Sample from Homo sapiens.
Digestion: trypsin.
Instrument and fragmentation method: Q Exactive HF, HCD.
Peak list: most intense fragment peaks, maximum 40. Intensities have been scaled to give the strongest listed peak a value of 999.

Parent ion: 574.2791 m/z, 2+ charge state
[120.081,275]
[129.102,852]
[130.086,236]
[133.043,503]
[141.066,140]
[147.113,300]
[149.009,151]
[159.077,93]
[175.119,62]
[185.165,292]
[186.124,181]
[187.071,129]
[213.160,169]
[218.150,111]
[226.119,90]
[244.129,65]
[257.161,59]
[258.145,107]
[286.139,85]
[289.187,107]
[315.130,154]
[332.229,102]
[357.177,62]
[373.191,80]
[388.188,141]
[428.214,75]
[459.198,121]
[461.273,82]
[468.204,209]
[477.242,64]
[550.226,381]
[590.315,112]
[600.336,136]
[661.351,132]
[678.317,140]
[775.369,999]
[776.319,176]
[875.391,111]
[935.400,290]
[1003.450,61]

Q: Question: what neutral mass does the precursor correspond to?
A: The expression (m/z − 1.00728) × 2 evaluates to 1146.544 Da.

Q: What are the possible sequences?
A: {"VLC[Carbamidomethyl]PSNSSQR": "99%"}

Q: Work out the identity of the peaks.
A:
mz,ion
775.369,y7
133.043,imm(C(cam))
185.165,a2
935.400,y8
468.204,y8(2+)
213.160,b2
388.188,y7(2+)
678.317,y6
459.198,y8-H2O(2+)
373.191,b3
477.242,y4
175.119,y1